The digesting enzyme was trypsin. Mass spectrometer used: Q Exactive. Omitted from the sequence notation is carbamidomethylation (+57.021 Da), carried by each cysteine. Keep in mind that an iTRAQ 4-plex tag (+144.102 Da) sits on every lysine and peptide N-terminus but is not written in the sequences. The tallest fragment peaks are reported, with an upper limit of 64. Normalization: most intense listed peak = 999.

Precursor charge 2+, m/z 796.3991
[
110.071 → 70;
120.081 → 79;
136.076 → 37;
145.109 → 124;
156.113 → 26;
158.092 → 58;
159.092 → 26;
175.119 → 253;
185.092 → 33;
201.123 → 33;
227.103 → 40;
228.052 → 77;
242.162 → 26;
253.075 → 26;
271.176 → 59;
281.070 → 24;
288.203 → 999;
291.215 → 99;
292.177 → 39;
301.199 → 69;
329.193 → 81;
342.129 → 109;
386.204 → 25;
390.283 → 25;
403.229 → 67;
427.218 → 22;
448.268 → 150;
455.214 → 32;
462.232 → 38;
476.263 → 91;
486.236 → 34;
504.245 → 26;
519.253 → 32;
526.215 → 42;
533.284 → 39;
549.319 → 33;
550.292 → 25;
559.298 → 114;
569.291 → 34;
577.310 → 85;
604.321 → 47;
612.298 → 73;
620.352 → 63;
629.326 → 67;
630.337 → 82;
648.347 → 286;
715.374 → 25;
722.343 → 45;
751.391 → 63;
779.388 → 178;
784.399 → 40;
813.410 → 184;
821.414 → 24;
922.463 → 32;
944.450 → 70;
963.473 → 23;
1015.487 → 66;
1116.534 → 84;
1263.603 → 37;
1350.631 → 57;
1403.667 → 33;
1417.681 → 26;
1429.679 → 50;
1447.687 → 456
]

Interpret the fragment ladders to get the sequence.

Precursor m/z 796.3991, charge 2+, neutral mass 1590.784 Da.

From the C-terminus, the y series, with water plus one proton (19.018) as its origin:
y1 175.119: +156.101 = R
y2 288.203: +113.084 = L/I
y3 403.229: +115.026 = D
y5 629.326: +226.097 = a gap, perhaps E + P
y7 813.410: +184.084 = a gap, perhaps P + S
y8 944.450: +131.040 = M
y9 1015.487: +71.037 = A
y10 1116.534: +101.047 = T
y11 1263.603: +147.069 = F
y12 1350.631: +87.028 = S
From the last y ion to the whole peptide (MH+): 241.16 = P with the terminal +144.10

b series read N-terminus first; origin at a proton (1.007):
b1 242.162: +241.155 = P with the terminal +144.10
b2 329.193: +87.031 = S
b3 476.263: +147.070 = F
b4 577.310: +101.047 = T
b5 648.347: +71.037 = A
b6 779.388: +131.041 = M
b8 963.473: +184.085 = a gap, perhaps P + S
b ion 1417.681: +454.208 = a gap, not read here
Difference between MH+ less water and the last b ion: 156.10 = R

So far the sequence reads PSFTAM[gap 184.085][gap 226.097]DLR, with masses in place of the unread parts. Leu and Ile weigh the same, so both are written L.

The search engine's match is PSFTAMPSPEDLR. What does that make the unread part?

184.085 = PS (calculated 184.085)
226.097 = PE (calculated 226.095)
Peptide mass: 1590.783 Da (calculated).

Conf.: 99%
Fragment ions:
120.081 immonium F
145.109 tag ion
158.092 y1-NH3
175.119 y1
185.092 PS internal
227.103 PE internal
242.162 b1
271.176 y2-NH3
288.203 y2
301.199 a2
329.193 b2
342.129 PED internal
386.204 y3-NH3
403.229 y3
448.268 a3
455.214 PEDL internal
476.263 b3
526.215 PSPED internal
549.319 a4
559.298 b4-H2O
577.310 b4
612.298 y5-NH3
620.352 a5
629.326 y5
630.337 b5-H2O
648.347 b5
751.391 a6
779.388 b6
813.410 y7
944.450 y8
963.473 b8
1015.487 y9
1116.534 y10
1263.603 y11
1350.631 y12
1417.681 b12